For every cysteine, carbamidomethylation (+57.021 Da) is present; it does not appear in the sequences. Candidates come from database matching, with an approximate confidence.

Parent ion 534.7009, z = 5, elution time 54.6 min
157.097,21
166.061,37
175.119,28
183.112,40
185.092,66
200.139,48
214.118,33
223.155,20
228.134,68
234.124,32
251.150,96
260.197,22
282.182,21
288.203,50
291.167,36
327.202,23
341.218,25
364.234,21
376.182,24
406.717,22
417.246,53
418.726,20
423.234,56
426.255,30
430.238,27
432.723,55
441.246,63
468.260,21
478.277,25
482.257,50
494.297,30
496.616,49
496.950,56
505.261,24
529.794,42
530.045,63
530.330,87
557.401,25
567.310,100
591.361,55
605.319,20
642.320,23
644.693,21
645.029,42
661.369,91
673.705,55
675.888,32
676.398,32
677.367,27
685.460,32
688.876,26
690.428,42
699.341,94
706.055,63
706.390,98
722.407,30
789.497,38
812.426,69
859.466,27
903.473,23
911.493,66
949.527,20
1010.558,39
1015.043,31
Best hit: QVVNIPSFVVRLDSQKHIDFSLK (confidence 0.90)
Molecular formula: C122H197N33O34 | Error: -0.7 ppm | From protein: Small ribosomal subunit protein uS4 (RpS9, P55935) | Species: Drosophila melanogaster | Order not fixed by the main ion series: Q1-V2, F8-K16, I18-D19, F20-S21, L22-K23
Fragment matches: a2 = 200.139, b2 = 228.134, y2 = 260.197, b3 = 327.202, b4-H2O = 423.234, y7^2+ = 430.238, b4 = 441.246, y4 = 494.297, y16^3+ = 644.693, y16^3+ iso1 = 645.029, y17^3+ = 673.705, y18^3+ = 706.055, y18^3+ iso1 = 706.390, y6 = 722.407, y7 = 859.466

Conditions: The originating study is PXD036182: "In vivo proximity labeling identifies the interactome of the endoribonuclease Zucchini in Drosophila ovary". Sample: Drosophila melanogaster. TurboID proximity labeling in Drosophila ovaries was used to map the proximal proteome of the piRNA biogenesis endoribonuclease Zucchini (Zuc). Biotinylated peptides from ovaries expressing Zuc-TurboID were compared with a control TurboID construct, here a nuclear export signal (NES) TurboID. Peptides were produced with trypsin as the protease. Spectra from Orbitrap Eclipse, fragmentation method HCD.